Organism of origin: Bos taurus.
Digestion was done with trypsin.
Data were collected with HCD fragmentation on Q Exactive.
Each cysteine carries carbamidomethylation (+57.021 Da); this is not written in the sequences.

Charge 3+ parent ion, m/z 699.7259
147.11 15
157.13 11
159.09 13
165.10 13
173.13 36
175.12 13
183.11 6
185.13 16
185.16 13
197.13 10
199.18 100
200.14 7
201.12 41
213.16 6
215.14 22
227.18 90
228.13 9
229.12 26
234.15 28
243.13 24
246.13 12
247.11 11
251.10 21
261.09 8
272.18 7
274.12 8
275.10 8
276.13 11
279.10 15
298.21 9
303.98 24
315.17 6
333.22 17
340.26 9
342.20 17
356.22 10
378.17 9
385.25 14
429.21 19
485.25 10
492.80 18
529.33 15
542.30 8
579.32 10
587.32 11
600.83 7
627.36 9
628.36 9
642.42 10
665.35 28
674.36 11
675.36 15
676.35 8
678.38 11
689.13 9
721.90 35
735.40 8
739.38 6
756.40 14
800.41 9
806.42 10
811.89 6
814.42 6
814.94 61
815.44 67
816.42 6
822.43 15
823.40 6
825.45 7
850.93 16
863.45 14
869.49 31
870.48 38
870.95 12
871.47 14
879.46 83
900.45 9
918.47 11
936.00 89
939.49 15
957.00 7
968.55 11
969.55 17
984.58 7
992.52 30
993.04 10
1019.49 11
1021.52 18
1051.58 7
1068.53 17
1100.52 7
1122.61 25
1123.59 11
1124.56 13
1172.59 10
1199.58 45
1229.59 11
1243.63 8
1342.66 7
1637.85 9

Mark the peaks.
147.11 -> y1 +K; 234.15 -> y2 +S; 333.22 -> y3 +V; 529.33 -> y5 +PV; 642.42 -> y6 +L; 984.58 -> y9 +ARD; 492.80 -> y9 2+; 600.83 -> y11 2+ +TD; 665.35 -> y12 2+ +E; 721.90 -> y13 2+ +L; 814.94 -> y14 2+ +W; 879.46 -> y15 2+ +E; 936.00 -> y16 2+ +I; 992.52 -> y17 2+ +L; 227.18 -> b2 +IL; 340.26 -> b3 +I; 806.42 -> y14-NH3 2+; 870.95 -> y15-NH3 2+; 199.18 -> a2; 356.22 -> internal-LIE; 429.21 -> internal-IEW; 542.30 -> internal-LIEW; 159.09 -> imm(W); 815.44 -> y14 2+ 13C

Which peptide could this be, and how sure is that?
ILIEWLETDARDLPVVSK
Assignment confidence: secure, 99%
Competing matches: -
Probable co-eluting peptide: TVMENFVAFVDK (2+), giving 201.12 -> b2; 579.32 -> y5; 678.38 -> y6; 825.45 -> y7; 939.49 -> y8; 1068.53 -> y9; 1199.58 -> y10